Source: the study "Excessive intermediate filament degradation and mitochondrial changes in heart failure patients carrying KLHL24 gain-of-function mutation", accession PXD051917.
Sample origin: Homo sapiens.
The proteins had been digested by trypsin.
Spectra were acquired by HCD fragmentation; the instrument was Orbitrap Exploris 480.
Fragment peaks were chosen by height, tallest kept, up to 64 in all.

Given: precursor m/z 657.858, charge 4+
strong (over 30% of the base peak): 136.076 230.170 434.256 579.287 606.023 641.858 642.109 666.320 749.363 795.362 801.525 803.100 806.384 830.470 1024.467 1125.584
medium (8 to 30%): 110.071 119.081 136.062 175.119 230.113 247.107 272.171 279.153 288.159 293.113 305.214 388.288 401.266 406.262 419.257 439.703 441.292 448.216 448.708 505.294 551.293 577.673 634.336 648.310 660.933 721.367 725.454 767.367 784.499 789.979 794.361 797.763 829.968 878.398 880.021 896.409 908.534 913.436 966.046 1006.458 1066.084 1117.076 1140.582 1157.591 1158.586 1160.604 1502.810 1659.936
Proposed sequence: (+304.21)-EAEDGPM(+15.99)EESK(+304.21)PK(+304.21)PR
Reliability: 99%
Competing matches: none
Elemental formula: C94[13C]21H189N23[15N]6O37S
Calculated mass: 2627.4047 Da
Backbone bonds with an ion: 11 of 14
Source protein: Troponin T, cardiac muscle (TNNT2, P45379)
Position in protein: 64-78
Observed mass: 2627.403 Da
Peak annotations: 175.119 y1, 272.171 y2, 305.214 whole tag, 401.266 y4++, 406.262 a1, 434.256 b1, 505.294 b2, 634.336 b3, 641.858 precursor-CH4SO++++, 642.109 precursor-CH4SO++++ iso1, 660.933 y6++, 721.367 a4, 725.454 y7++, 749.363 b4, 784.499 y4-NH3, 789.979 y8++, 801.525 y4, 806.384 b5